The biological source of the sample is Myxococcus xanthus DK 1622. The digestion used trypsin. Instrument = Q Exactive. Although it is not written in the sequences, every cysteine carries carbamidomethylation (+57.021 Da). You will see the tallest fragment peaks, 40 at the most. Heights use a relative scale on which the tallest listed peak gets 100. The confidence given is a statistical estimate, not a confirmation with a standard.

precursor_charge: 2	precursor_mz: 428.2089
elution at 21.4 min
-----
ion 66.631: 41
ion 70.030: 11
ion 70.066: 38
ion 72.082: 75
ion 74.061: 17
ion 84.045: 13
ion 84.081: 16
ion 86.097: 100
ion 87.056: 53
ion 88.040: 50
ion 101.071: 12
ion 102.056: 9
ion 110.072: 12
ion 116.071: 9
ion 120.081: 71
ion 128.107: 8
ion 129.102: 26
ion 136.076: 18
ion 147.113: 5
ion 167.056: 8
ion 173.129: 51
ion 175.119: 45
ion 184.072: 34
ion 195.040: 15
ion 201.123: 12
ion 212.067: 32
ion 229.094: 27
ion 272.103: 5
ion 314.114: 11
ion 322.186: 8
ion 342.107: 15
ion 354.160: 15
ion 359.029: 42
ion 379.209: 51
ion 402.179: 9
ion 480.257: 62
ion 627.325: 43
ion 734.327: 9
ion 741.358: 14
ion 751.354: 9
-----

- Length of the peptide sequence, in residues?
  It has 7 residues.

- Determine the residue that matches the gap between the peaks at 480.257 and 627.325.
  A residue mass of 147.068, that of phenylalanine (F), matches the observed gap of 147.068.

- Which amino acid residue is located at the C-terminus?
  It is arginine (R).

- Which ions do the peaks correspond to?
  - 175.119: y1 +R
- 322.186: y2 +F
- 379.209: y3 +G
- 480.257: y4 +T
- 627.325: y5 +F
- 229.094: b2 +NN
- 212.067: b2-NH3
- 87.056: a1
- 74.061: imm(T)
- 120.081: imm(F)

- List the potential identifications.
  NNFTGFR (99%)

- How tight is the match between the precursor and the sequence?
  With a calculated m/z of 428.2090, the error comes to -0.3 ppm.

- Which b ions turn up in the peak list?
  b2.

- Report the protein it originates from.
  TonB-dependent receptor (MXAN_7331, Q1CVX9), residues 421 to 427.

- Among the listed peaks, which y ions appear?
  y1, y2, y3, y4 and y5.